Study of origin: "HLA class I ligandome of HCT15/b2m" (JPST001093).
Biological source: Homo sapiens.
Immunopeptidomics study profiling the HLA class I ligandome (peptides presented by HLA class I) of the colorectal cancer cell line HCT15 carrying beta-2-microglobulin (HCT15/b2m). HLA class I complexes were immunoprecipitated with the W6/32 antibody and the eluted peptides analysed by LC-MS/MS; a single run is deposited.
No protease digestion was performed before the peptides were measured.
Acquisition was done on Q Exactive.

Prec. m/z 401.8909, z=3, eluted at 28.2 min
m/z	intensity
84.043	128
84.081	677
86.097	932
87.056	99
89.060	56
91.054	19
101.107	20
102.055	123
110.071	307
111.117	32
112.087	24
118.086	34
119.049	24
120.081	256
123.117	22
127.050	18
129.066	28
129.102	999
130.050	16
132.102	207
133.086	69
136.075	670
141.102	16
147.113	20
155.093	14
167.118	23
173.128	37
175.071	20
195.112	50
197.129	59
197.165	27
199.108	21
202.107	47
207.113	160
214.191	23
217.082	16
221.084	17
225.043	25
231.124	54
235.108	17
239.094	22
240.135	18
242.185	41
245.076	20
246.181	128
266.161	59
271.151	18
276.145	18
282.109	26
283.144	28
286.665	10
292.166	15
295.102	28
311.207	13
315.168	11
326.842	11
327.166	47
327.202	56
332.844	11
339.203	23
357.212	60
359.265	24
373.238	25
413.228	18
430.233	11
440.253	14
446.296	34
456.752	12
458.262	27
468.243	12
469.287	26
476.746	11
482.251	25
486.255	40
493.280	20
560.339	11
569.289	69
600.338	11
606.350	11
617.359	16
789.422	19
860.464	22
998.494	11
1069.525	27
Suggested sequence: KLDETGNSLKV
Confidence: near certain, 99%
Modifications: none; Formula: C51H90N14O19; Precursor mass error: +0.2 ppm; Matched intensity: 39%; Bond coverage: 9 of 10; Source protein: DNA topoisomerase 2-alpha (TOP2A, P11388); Protein positions: 278-288; Organism: Homo sapiens; Observed mass: 1202.651 Da
Fragment ions:
- 84.04: imm. E-H2O
- 84.08: imm. K-NH3
- 86.10: imm. L/I
- 87.06: imm. N
- 101.11: a1
- 102.06: imm. E
- 118.09: y1
- 214.19: a2
- 242.19: b2
- 246.18: y2
- 315.17: internal NSL
- 339.20: b3-H2O
- 357.21: b3
- 359.27: y3
- 446.30: y4
- 458.26: a4
- 468.24: b4-H2O
- 486.26: b4
- 560.34: y5
- 569.29: b5-H2O
- 600.34: y6-NH3
- 617.36: y6